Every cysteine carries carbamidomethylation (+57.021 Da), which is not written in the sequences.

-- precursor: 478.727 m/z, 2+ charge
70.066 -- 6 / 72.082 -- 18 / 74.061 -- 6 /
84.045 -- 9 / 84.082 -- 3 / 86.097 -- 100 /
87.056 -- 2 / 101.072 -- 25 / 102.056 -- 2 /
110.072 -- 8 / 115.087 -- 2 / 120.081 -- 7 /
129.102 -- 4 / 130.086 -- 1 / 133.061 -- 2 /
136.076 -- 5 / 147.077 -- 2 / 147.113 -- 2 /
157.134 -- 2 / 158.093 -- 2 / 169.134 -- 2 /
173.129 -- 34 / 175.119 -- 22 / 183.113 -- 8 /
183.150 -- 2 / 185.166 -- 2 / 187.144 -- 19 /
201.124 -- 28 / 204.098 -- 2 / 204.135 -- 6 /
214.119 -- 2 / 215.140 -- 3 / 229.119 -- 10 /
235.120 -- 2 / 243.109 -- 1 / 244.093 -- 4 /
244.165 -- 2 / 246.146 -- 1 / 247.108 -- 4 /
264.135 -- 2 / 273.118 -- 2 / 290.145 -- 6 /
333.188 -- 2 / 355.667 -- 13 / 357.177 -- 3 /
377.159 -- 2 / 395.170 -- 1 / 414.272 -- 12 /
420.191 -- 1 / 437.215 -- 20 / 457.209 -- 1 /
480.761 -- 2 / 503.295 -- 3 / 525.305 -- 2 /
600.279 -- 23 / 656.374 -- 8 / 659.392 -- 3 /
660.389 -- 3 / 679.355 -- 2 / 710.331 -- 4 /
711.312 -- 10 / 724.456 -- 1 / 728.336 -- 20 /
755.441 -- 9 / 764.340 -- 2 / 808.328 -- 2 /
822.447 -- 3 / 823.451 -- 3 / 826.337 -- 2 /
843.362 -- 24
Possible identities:
#1 LDQYFDR (confident, 99%)
Chemical formula: C43H61N11O14
Explained intensity: 61%
Bonds covered: 6 of 6
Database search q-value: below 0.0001
Species: Photorhabdus laumondii
Measured neutral mass: 955.439 Da
Identified fragments: 84.045: Q-NH3 immonium | 86.097: L/I immonium | 101.072: Q immonium | 120.081: F immonium | 136.076: Y immonium | 158.093: y1-NH3 | 175.119: y1 | 201.124: a2 | 229.119: b2 | 244.093: DQ internal | 273.118: y2-NH3 | 290.145: y2 | 355.667: y5-H2O++ | 357.177: b3 | 420.191: y3-NH3 | 437.215: y3 | 600.279: y4 | 710.331: y5-H2O | 711.312: y5-NH3 | 728.336: y5 | 826.337: y6-NH3 | 843.362: y6

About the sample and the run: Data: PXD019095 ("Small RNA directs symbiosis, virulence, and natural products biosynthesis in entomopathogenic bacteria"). Source species: Photorhabdus laumondii. The study examines how the Hfq-dependent small RNA ArcZ controls specialized metabolite production in entomopathogenic bacteria by base-pairing with the mRNA of the repressor HexA. Label-free proteomics of bacterial cell pellets was used alongside transcriptomics to describe the regulon. The proteins underwent trypsin digestion. The experiment used Q Exactive as its mass spectrometer.